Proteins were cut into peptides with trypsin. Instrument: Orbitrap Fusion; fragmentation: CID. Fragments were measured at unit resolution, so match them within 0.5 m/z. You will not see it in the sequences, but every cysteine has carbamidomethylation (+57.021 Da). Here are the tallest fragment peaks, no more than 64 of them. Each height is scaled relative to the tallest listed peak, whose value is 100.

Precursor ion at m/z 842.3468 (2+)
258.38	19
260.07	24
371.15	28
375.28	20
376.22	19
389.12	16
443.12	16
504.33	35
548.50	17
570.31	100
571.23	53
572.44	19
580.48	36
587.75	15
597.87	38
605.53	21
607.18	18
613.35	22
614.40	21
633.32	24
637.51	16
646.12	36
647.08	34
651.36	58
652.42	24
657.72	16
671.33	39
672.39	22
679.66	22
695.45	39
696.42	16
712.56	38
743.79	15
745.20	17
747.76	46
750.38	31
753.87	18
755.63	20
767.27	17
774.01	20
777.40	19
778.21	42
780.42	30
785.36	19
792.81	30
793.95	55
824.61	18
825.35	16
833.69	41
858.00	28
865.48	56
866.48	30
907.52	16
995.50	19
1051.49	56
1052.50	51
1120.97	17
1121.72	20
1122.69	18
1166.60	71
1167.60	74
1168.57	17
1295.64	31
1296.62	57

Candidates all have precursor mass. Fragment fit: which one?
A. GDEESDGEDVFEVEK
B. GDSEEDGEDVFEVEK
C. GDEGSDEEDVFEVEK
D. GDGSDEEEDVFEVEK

Final answer: B, GDSEEDGEDVFEVEK. b and y ions matched to peaks: 8 for A, 12 for B, 5 for C and 5 for D.

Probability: 99%
Annotated peaks:
y10: 1166.60
y5: 651.36
y7: 865.48
y9: 1051.49
prec-H2O^2+: 833.69
y4: 504.33
y11: 1295.64
y6: 750.38
y7 M+1: 866.48
b4-H2O: 371.15
b3: 260.07
y5 M+1: 652.42
b6 or y5-H2O: 633.32
y3: 375.28
b4: 389.12